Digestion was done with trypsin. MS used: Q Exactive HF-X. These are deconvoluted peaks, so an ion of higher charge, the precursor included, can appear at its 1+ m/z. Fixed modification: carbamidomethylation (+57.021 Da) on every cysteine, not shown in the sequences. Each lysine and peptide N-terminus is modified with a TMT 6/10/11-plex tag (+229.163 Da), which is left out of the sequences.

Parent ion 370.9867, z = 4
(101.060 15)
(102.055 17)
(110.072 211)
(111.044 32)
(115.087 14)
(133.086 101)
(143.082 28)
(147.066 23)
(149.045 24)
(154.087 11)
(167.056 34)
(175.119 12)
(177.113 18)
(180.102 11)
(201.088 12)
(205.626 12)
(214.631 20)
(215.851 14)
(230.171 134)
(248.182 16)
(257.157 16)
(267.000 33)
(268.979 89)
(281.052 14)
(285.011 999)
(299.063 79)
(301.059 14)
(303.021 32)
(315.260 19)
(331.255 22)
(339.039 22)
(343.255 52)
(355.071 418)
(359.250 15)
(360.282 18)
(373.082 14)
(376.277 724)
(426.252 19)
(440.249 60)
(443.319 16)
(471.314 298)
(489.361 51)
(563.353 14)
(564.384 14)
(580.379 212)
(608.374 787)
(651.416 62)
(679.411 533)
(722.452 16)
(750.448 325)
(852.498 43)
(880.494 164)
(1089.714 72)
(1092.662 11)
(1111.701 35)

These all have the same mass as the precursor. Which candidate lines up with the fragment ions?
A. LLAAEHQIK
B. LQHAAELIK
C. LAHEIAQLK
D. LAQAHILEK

B

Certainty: very high
Interpreted peaks:
376.277 y1 +K
489.361 y2 +I
343.255 b1 +L
471.314 b2 +Q
608.374 b3 +H
679.411 b4 +A
750.448 b5 +A
440.249 b6++ +E
359.250 y1-NH3
315.260 a1
443.319 a2
580.379 a3
651.416 a4
722.452 a5
115.087 internal AA-CO
143.082 internal AA
201.088 internal AE
102.055 immonium E
110.072 immonium H
230.171 intact tag